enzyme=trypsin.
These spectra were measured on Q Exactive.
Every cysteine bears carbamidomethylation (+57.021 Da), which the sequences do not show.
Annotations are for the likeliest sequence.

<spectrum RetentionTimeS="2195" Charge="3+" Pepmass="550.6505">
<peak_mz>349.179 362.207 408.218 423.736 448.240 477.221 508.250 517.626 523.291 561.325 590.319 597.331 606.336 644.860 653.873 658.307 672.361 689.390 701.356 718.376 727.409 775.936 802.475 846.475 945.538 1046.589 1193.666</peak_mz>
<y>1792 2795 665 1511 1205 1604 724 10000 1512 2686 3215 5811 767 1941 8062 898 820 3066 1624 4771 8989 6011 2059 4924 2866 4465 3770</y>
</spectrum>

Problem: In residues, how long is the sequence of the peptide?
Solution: 15 residues in total.

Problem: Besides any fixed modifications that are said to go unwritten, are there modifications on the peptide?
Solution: Negative.

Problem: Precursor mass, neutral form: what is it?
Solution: It is 1648.930 Da, since (m/z − 1.00728) × 3 gives that value.

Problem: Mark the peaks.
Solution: y4 362.207, y6 590.319, y7 718.376, y8 846.475, y8^2 423.736, y9 945.538, y10 1046.589, y11 1193.666, y11^2 597.331, y12^2 653.873, y13^2 727.409, y14^2 775.936, y14^3 517.626, b11^2 644.860, y7-NH3 701.356

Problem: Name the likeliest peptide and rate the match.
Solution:
1. VPFLFTVKQLDASGK (0.99)